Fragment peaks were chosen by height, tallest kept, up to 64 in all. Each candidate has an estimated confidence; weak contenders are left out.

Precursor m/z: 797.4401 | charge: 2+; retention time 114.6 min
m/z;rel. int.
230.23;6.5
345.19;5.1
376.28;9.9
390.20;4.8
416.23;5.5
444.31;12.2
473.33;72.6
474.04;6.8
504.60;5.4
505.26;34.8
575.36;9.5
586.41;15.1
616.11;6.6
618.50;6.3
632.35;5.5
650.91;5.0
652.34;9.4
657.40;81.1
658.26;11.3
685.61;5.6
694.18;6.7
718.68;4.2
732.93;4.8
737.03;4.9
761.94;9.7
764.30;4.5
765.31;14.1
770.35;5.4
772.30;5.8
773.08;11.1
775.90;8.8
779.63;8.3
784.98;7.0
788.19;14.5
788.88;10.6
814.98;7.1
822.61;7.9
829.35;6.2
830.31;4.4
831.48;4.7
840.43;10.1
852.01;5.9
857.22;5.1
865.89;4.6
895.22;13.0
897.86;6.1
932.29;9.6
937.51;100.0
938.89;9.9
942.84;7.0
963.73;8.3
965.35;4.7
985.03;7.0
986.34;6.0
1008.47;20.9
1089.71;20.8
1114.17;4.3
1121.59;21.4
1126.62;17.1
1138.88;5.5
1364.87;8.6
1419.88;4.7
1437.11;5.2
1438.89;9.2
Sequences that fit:
#1 [+229.1629]-C[+57.0215]DFLGN[+0.9840]ALPK[+229.1629] (confident)
Mass error: +1.2 ppm; Protein's organism: Paratrimastix pyriformis; Observed mass: 1592.866 Da; Residues whose order the peaks leave open: G5-N6
Assignments: 376.28 y(1); 390.20 b(1); 473.33 y(2); 505.26 b(2); 586.41 y(3); 652.34 b(3); 657.40 y(4); 658.26 y(4) 13C; 765.31 b(4); 829.35 y(6); 937.51 b(6); 1008.47 b(7); 1089.71 y(8); 1121.59 b(8)

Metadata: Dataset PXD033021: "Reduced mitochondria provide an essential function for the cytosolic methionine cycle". Species: Paratrimastix pyriformis. Experimental condition: material: cells; tmt channels: differential centrifugation subcellular fractions (LOPIT). Protein digestion was performed with trypsin. Mass spectrometer: Orbitrap Fusion. Fragmentation method: CID. Expect fragment mass errors of up to 0.5 m/z.